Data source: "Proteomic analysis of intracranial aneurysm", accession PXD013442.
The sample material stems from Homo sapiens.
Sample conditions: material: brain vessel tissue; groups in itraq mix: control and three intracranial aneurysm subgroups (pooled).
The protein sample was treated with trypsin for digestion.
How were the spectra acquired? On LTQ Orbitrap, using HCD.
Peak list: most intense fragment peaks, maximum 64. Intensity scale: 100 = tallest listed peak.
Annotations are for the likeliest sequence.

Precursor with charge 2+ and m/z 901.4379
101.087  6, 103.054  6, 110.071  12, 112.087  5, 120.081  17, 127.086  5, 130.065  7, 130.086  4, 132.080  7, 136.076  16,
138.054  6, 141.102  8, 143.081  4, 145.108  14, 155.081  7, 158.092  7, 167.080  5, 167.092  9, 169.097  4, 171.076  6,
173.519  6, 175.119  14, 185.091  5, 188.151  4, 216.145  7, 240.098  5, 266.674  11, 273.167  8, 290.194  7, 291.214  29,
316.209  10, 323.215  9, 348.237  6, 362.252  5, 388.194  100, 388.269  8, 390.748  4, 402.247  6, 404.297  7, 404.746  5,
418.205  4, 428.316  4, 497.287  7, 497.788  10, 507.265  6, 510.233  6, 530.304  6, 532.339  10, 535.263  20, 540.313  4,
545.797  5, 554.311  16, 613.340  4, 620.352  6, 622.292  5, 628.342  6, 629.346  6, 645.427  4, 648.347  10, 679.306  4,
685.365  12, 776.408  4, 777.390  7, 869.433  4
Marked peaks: y1 +R at 175.119 | y4 +NLQ at 530.304 | b1 +(+144.10)-A at 216.145 | b2 +G at 273.167 | b3 +D at 388.194 | b4 +F at 535.263 | b5 +L at 648.347 | b6 +E at 777.390 | y1-NH3 at 158.092 | y5-CH4SO at 613.340 | y6-CH4SO at 776.408 | a1 at 188.151 | a4 at 507.265 | a5 at 620.352 | parent-CH4SO++ at 869.433 | imm R-NH3 at 112.087 | imm F at 120.081 | imm Y at 136.076 | whole tag at 145.108
Shortlist:
1. (+144.10)-AGDFLEANYM(+15.99)NLQR, almost certain, 99%
Modified residues: an iTRAQ 4-plex tag on the N-terminus and oxidation on M10
Bonds covered: 8 of 13
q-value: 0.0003
Protein match: Complement C3 (C3, P01024)
Residues whose order the peaks leave open: A7-M10, N11-Q13